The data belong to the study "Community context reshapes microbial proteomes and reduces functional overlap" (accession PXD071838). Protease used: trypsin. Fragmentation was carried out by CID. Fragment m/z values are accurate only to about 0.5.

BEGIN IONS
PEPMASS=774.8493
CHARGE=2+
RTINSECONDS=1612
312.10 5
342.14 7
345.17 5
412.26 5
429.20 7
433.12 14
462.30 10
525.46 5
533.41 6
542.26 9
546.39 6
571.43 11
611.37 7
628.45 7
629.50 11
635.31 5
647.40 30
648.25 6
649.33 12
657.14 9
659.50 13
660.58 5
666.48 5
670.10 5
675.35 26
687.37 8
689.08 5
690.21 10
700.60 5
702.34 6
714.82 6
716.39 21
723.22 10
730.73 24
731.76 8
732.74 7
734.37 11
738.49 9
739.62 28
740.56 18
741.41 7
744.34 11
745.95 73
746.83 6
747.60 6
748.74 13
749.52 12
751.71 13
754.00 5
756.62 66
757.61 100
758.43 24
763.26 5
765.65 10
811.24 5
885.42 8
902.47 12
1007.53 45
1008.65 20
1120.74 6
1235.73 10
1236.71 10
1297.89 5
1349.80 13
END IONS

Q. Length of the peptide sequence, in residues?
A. Peptide length = 14 residues.

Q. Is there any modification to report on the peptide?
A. Yes. Mods: oxidation on M7.

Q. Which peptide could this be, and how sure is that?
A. AQNDLNM[Oxidation]VNADAEK (0.99)

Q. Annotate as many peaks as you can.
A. 1007.53 (y9), 647.40 (y6), 739.62 (y13++), 675.35 (y12++), 1008.65 (y9 M+1), 1349.80 (y12), 902.47 (b8), 462.30 (y4), 1235.73 (y11), 542.26 (b5), 885.42 (b8-NH3), 628.45 (a6), 429.20 (b4), 648.25 (y6 M+1), 533.41 (y5), 1120.74 (y10), 412.26 (b4-NH3)

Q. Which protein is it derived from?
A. Beta-glucosidase (SAMN02745229_00733, A0A1M5U735, Butyrivibrio fibrisolvens), residues 728 to 741.

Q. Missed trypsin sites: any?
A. Missed sites: 0.